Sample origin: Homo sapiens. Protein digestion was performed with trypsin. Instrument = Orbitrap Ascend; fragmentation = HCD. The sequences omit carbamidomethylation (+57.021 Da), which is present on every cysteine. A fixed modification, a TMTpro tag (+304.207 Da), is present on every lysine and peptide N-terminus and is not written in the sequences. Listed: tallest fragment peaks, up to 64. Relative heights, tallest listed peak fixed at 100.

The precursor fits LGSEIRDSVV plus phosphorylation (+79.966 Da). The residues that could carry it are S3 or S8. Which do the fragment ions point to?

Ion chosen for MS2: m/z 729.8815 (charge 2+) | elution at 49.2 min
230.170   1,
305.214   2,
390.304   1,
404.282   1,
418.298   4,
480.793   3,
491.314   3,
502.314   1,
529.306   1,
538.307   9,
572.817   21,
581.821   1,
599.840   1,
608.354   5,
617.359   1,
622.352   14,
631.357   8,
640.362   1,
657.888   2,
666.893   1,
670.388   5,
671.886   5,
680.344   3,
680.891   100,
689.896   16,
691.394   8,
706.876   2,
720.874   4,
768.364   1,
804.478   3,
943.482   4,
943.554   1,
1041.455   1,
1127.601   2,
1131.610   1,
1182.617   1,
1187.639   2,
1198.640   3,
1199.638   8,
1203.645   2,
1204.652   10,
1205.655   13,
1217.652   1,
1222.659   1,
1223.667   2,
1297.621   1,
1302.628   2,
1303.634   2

Agreement with b6++ at 480.793, b7++ at 538.307 and b4 at 691.394 is found for S8 but not for S3. Modification site S8, peptide LGSEIRDS(+79.97)VV.

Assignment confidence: 0.99
Annotation: 768.364 [y6]; 1041.455 [y9]; 418.298 [b1]; 691.394 [b4]; 804.478 [b5]; 480.793 [b6++]; 538.307 [b7++]; 670.388 [y6-H3PO4]; 943.482 [y9-H3PO4]; 943.554 [b6-NH3]; 529.306 [b7-H2O++]; 572.817 [b8-H3PO4++]; 622.352 [b9-H3PO4++]; 390.304 [a1]; 680.891 [parent-H3PO4++]; 720.874 [parent-H2O++]; 305.214 [intact tag]